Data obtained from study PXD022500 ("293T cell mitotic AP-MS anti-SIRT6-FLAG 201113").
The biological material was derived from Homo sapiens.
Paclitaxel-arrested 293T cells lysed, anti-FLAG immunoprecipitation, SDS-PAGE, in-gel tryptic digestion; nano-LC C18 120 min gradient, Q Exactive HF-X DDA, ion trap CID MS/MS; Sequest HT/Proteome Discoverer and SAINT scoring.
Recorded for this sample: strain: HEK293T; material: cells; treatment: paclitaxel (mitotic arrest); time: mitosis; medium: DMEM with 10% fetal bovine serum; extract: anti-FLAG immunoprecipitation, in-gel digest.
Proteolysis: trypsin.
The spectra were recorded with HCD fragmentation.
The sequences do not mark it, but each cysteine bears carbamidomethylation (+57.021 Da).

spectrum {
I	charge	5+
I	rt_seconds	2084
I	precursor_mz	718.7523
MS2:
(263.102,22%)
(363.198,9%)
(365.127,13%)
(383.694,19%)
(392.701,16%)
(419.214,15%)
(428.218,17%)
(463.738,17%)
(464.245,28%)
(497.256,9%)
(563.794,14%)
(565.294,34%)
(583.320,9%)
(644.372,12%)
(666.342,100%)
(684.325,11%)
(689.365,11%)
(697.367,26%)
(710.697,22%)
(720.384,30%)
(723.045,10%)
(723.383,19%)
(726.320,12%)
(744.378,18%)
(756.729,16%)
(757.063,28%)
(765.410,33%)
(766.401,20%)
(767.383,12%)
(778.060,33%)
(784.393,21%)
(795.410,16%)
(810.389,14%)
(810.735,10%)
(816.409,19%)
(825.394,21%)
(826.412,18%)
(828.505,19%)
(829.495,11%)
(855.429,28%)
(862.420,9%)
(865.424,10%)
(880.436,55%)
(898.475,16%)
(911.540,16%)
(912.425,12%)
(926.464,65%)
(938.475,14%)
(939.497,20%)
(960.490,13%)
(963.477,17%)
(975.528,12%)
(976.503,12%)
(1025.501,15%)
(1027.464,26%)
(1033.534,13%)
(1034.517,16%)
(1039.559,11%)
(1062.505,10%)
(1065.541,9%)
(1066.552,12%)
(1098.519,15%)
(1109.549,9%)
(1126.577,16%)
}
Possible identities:
* TERPVNSAALSPNYDHVVLGGGQEAM[+15.9949]DVTTTSTR - 0.90
Monoisotopic mass: 3588.7115 Da | Mass error: +3.8 ppm | Intensity explained: 53% | Cleavages seen: 15 of 33 | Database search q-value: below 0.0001 | Taxon: Homo sapiens | Measured neutral mass: 3588.725 Da
Peak labels:
| m/z | ion |
|---|---|
| 363.198 | y(3) |
| 464.245 | y(4) |
| 565.294 | y(5) |
| 666.342 | y(6) |
| 765.410 | y(7) |
| 880.436 | y(8) |
| 1027.464 | y(9) |
| 1098.519 | y(10) |
| 912.425 | y(26)+++ |
| 583.320 | b(5) |
| 697.367 | b(6) |
| 784.393 | b(7) |
| 392.701 | b(7)++ |
| 855.429 | b(8) |
| 428.218 | b(8)++ |
| 926.464 | b(9) |
| 463.738 | b(9)++ |
| 1039.559 | b(10) |
| 1126.577 | b(11) |
| 563.794 | b(11)++ |
| 862.420 | y(8)-H2O |
| 963.477 | y(9)-CH4SO |
| 726.320 | y(14)-H2O++ |
| 383.694 | b(7)-H2O++ |
| 419.214 | b(8)-H2O++ |
| 1109.549 | b(11)-NH3 |
| 898.475 | a(9) |